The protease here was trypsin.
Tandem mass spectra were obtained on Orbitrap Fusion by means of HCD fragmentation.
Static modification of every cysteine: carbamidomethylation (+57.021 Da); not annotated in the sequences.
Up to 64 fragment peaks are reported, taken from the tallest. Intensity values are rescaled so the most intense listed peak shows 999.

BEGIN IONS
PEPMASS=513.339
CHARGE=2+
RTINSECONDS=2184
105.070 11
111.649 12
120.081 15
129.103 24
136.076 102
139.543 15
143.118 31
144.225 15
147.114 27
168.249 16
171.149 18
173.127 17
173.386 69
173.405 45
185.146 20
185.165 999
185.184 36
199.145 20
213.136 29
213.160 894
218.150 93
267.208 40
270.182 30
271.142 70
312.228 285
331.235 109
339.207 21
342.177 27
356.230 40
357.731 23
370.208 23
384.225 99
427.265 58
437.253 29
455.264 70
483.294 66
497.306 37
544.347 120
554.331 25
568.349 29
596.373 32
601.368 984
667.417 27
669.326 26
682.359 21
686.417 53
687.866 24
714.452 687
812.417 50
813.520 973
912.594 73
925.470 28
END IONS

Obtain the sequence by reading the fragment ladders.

The precursor sits at m/z 513.339 with charge 2+, so the neutral mass is 1024.663 Da.

The y ladder begins at 19.018 (water plus a proton) and is read from the C-terminus:
y1 147.114: +128.096 = K
y2 218.150: +71.036 = A
y3 331.235: +113.085 = L/I
y(n) 544.347: +213.112 = a gap that may be G + R, or N + V (this step gives no order)
y(n) 601.368: +57.021 = G
y(n) 714.452: +113.084 = L/I
y(n) 813.520: +99.068 = V
y(n) 912.594: +99.074 = V
How far from the last y ion to MH+? 113.08 = L/I

b series, N-terminal end first, starting from the mass of a proton (1.007):
b2 213.160: +212.153 = a gap that may be L/I + V (this step gives no order)
b3 312.228: +99.068 = V
b(n) 596.373: +284.145 = a gap that may be F + H, or Q + R (this step gives no order)

Given the precursor mass, the b ion at 596.373 and the y ion at 544.347 break bonds that are 114.04 apart: possibly N, or G + G
Given the precursor mass, the b ion at 596.373 and the y ion at 331.235 break bonds that are 99.07 apart: V

These singly charged ions give only part of the sequence: LVVLG(114.04 Da)VLAK. I and L are not distinguished.

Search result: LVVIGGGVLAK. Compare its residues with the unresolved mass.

114.04 Da is GG, whose residues add up to 114.043.
Its calculated mass is 1024.664 Da, and the precursor gives 1024.663.

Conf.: 0.99
What each peak is: 147.114 y(1), 218.150 y(2), 331.235 y(3), 544.347 y(6), 601.368 y(7), 714.452 y(8), 357.731 y(8)²⁺, 813.520 y(9), 912.594 y(10), 213.160 b(2), 312.228 b(3), 596.373 b(7), 129.103 y(1)-H2O, 185.165 a(2), 171.149 internal VV-CO, 199.145 internal VV, 270.182 internal VIG, 271.142 internal GGGV